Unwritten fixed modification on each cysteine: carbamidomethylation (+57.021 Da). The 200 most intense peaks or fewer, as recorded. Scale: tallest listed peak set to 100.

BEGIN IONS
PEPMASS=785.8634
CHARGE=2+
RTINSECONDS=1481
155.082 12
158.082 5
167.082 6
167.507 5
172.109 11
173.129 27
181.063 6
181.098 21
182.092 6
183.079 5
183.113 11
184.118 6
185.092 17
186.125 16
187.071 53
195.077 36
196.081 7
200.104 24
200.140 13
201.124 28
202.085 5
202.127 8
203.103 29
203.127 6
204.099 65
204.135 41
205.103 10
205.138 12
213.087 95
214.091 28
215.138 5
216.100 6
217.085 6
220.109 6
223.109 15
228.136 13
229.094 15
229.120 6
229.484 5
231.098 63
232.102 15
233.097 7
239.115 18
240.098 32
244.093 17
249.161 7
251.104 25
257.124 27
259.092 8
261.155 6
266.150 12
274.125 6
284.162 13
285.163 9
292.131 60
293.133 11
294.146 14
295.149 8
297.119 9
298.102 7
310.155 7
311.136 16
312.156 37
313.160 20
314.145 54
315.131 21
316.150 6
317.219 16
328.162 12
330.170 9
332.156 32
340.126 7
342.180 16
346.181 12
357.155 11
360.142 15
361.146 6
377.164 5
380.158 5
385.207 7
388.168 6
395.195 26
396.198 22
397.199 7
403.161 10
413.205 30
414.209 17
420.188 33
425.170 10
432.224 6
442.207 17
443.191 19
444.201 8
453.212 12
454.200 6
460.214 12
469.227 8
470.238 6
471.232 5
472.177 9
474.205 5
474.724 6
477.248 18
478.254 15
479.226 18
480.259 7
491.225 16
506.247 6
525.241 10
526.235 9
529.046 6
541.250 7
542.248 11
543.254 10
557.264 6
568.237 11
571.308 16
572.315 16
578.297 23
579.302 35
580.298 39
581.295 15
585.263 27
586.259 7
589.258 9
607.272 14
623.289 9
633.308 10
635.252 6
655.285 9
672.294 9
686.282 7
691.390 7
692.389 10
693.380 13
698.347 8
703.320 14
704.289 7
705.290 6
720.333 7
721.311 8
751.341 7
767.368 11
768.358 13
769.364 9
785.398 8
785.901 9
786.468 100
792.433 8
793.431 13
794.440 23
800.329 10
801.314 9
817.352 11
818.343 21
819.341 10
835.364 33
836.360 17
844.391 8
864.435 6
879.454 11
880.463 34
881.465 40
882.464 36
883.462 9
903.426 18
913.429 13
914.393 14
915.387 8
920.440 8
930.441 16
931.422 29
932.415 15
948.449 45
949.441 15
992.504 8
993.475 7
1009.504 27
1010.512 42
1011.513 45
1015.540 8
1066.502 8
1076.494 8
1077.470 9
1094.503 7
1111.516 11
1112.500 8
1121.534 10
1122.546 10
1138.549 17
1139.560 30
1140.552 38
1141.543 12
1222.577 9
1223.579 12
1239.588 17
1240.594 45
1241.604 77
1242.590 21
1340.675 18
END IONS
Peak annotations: y2 (204.099), y3-H2O (314.145), y2-NH3 (187.071), b8 (948.449), b7 (835.364), y3 (332.156), b8-NH3 (931.422), b2 (251.104), b7-NH3 (818.343), y3-NH3 (315.131), y4-NH3 (443.191), y4-H2O (442.207), b10 (1239.588), b7 isotope (836.360), b8-H2O (930.441), a2 (223.109), b6-H2O (703.320), b5 (607.272), b3-H2O (346.181), y4 (460.214), b7-H2O (817.352), b9 (1111.516), y2 isotope (205.103), b7-NH3 isotope (819.341), b5-H2O (589.258), y5 (623.289), b6 (721.311), b9-NH3 (1094.503), b2-H2O (233.097), b6-NH3 (704.289)
Hits:
- YSLDQNNIYQQAN (prob. 99%)
Precursor error: +4.0 ppm
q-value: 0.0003
Stretches of unproven order: Y1-S2, L3-Q5, A12-N13

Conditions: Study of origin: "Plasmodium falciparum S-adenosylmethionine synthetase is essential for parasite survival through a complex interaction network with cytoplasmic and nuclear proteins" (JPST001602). Proteolytic enzyme: trypsin. Precursor fragmentation: HCD.